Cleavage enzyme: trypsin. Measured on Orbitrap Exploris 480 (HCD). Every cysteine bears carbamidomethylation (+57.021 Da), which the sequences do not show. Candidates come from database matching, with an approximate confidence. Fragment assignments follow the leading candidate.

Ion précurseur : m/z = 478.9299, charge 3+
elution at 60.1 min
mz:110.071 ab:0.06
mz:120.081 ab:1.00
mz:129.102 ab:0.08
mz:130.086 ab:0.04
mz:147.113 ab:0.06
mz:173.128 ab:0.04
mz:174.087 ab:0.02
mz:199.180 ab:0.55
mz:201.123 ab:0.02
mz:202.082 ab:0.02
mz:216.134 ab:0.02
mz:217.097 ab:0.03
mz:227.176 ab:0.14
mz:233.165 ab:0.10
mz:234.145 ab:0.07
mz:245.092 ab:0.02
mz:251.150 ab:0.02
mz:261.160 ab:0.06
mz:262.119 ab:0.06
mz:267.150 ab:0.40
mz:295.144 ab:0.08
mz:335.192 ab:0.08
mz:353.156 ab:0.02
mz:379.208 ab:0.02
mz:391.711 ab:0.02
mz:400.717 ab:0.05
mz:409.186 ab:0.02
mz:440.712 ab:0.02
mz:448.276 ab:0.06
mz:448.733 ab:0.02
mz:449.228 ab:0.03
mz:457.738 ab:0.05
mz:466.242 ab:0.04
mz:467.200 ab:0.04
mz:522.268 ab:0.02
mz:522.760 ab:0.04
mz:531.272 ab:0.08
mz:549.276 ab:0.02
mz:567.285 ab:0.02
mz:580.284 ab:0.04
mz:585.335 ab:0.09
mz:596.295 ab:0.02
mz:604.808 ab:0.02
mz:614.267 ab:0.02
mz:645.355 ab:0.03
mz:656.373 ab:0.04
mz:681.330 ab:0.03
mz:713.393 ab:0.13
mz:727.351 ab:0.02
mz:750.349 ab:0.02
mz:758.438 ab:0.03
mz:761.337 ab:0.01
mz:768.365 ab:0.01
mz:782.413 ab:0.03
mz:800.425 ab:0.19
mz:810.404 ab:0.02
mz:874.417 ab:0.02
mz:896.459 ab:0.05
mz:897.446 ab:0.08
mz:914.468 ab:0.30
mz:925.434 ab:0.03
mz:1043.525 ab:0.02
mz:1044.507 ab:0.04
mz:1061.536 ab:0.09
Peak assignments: 110.071 = Imm-H; 120.081 = Imm-F; 129.102 = y(1)-H2O+; 130.086 = y(1)-NH3+; 147.113 = y(1)+; 174.087 = int(NS-CO); 199.180 = a(2)+; 202.082 = int(NS); 216.134 = y(2)-H2O+; 227.176 = b(2)+; 233.165 = int(LF-CO); 234.145 = y(2)+; 251.150 = int(HL); 261.160 = int(LF); 262.119 = int(FN); 267.150 = int(FF-CO); 295.144 = int(FF); 335.192 = y(3)+; 353.156 = int(SGAH); 379.208 = int(GAHL); 391.711 = y(8)-H2O++; 400.717 = y(8)++; 409.186 = int(FFN); 448.276 = y(4)+; 448.733 = y(9)-H2O++; 449.228 = y(9)-NH3++; 457.738 = y(9)++; 522.268 = y(10)-H2O++; 522.760 = y(10)-NH3++; 531.272 = y(10)++; 585.335 = y(5)+; 596.295 = y(11)-NH3++; 604.808 = y(11)++; 656.373 = y(6)+; 713.393 = y(7)+; 782.413 = y(8)-H2O+; 800.425 = y(8)+; 896.459 = y(9)-H2O+; 897.446 = y(9)-NH3+; 914.468 = y(9)+; 1043.525 = y(10)-H2O+; 1044.507 = y(10)-NH3+; 1061.536 = y(10)+
Match: LLFFNSGAHLTSK
Match confidence: very high
Molecular formula: C67H103N17O18
Calculated monoisotopic mass: 1433.7667 Da
Bond coverage: 11 of 12
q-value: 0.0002
Neutral mass: 1433.768 Da
Order not shown by the fragments: none